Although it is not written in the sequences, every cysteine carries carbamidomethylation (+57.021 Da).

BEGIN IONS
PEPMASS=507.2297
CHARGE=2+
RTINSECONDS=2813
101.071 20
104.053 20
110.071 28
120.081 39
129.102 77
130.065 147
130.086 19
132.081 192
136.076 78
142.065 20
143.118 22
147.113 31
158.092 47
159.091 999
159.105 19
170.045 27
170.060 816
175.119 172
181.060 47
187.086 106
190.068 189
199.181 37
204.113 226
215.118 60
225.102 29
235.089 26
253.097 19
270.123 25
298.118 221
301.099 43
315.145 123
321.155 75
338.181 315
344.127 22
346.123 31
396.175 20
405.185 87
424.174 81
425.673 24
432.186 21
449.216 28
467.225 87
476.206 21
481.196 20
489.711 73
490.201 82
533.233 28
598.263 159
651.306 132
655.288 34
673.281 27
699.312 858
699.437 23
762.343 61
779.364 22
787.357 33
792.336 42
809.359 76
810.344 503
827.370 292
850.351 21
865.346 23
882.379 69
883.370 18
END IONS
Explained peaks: 175.12 y1 +R; 338.18 y2 +Y; 467.23 y3 +E; 598.26 y4 +M; 699.31 y5 +T; 827.37 y6 +Q; 315.15 b2 +WQ; 158.09 y1-NH3; 321.16 y2-NH3; 449.22 y3-H2O; 809.36 y6-H2O; 810.34 y6-NH3; 405.19 y6-H2O(2+); 298.12 b2-NH3; 101.07 imm Q; 104.05 imm M; 136.08 imm Y; 159.09 imm W
Rank 1: WQTMEYR
Chance of being right: 0.99
Precursor mass error: +1.2 ppm | Explained intensity: 57% | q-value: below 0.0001 | Protein: Uncharacterized protein (AXG93_2024s1060, A0A176VJA8) | Protein positions: 113-119 | Neutral mass: 1012.445 Da

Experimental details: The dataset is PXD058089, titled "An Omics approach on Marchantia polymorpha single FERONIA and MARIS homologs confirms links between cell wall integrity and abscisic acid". The sample originates from Marchantia polymorpha. Experimental condition: run type: fraction series; material: thallus with rhizoids; pooled conditions: Tak-1, Tak-2, Mpfer-1, Mpmri-1; extract: strong cation exchange fractionation; fraction: SCX fraction 8. Proteolysis: trypsin. These are HCD spectra acquired on Q Exactive Plus.